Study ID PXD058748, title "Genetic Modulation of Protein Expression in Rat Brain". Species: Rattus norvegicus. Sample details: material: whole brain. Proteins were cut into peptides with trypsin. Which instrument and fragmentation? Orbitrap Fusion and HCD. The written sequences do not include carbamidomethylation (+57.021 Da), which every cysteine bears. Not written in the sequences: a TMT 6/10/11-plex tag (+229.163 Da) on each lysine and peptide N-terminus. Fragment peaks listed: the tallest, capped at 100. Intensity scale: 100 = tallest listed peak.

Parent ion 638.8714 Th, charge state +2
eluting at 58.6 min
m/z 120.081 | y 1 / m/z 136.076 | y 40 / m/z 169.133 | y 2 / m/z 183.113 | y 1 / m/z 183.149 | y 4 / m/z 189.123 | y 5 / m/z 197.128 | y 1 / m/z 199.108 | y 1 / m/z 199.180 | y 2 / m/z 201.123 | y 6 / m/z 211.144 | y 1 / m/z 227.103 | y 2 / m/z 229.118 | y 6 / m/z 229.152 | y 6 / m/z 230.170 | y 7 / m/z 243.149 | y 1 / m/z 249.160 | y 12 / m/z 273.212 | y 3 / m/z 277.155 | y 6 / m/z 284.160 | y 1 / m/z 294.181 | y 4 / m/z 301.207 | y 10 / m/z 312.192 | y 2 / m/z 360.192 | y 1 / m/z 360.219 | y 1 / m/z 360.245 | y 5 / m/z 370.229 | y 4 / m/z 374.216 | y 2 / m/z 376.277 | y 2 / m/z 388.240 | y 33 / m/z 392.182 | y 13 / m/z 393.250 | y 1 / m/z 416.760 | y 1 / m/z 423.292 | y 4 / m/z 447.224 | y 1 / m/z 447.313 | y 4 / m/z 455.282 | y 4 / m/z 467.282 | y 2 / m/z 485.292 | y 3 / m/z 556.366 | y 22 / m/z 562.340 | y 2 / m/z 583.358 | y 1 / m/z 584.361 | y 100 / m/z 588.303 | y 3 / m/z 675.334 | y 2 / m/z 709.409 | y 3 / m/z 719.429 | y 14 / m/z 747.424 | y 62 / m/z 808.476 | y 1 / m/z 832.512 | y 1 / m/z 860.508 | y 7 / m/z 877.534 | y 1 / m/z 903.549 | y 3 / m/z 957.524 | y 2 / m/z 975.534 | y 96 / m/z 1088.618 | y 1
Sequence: ASPVYLDILG
Chance of being right: 0.99
Not ruled out: none close
Mods: only the fixed ones; Elemental formula: C57[13C]4H98N11[15N]O17; Theoretical neutral mass: 1275.7277 Da; Precursor mass error: +0.4 ppm; Backbone bonds with an ion: 8 of 9; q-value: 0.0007; Source protein: BDNF/NT-3 growth factors receptor (Ntrk2, Q63604); Protein's organism: Rattus norvegicus; Precursor neutral mass: 1275.728 Da
Interpreted peaks: 189.123 [y2+] | 301.207 [b1+] | 388.240 [b2+] | 485.292 [b3+] | 584.361 [b4+] | 747.424 [b5+] | 860.508 [b6+] | 975.534 [b7+] | 1088.618 [b8+] | 370.229 [b2-H2O+] | 467.282 [b3-H2O+] | 957.524 [b7-H2O+] | 273.212 [a1+] | 360.245 [a2+] | 556.366 [a4+] | 719.429 [a5+] | 832.512 [a6+] | 169.133 [int. PV-CO] | 197.128 [int. PV] | 201.123 [int. LD-CO] | 229.118 [int. LD] | 249.160 [int. YL-CO] | 277.155 [int. YL] | 284.160 [int. SPV] | 360.192 [int. PVY] | 392.182 [int. YLD] | 447.224 [int. SPVY] | 588.303 [int. PVYLD] | 136.076 [imm Y] | 230.170 [tag ion]